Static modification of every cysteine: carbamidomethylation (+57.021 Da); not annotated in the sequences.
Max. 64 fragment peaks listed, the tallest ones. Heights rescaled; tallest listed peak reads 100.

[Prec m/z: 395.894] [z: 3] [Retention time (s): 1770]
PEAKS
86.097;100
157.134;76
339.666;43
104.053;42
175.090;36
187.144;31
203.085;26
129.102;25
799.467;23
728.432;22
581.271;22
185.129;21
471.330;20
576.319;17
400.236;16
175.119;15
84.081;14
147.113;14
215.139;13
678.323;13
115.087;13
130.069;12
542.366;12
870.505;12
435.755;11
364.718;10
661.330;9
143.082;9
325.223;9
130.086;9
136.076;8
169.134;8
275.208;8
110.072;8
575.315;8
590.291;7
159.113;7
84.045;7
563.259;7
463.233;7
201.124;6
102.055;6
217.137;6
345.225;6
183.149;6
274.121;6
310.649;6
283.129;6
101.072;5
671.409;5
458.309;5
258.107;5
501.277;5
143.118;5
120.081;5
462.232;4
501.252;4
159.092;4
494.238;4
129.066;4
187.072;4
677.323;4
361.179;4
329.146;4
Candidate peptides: {"ALMAAGEAPVKK": "almost certain"}
Bonds covered: 9 of 11 | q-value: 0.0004 | Order not shown by the fragments: A1-L2, P9-V10
Annotation:
* 147.113 = y1 +K
* 275.208 = y2 +K
* 471.330 = y4 +PV
* 542.366 = y5 +A
* 671.409 = y6 +E
* 728.432 = y7 +G
* 364.718 = y7 2+
* 799.467 = y8 +A
* 400.236 = y8 2+
* 870.505 = y9 +A
* 435.755 = y9 2+
* 501.277 = y10 2+ +M
* 185.129 = b2 +AL
* 129.102 = y1-H2O
* 130.086 = y1-NH3
* 157.134 = a2
* 101.072 = int(AG-CO)
* 115.087 = int(AA-CO)
* 129.066 = int(AG)
* 143.082 = int(AA)
* 175.090 = int(MA-CO)
* 187.072 = int(GE)
* 203.085 = int(MA)
* 258.107 = int(AGE)
* 274.121 = int(MAA)
* 325.223 = int(PVK)
* 329.146 = int(AAGE)
* 84.045 = imm E-H2O
* 84.081 = imm K-NH3
* 86.097 = imm L/I
* 102.055 = imm E
* 104.053 = imm M

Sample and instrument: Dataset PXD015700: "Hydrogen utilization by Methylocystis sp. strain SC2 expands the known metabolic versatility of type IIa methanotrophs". The analysed material came from Methylocystis hydrogenophila. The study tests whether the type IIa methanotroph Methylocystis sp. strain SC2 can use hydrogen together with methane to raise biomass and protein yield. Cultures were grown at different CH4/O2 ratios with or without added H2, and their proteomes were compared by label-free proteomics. Conditions of this sample: strain: SC2; material: cells. Protease for the digest: trypsin. Tandem mass spectra were obtained on Q Exactive.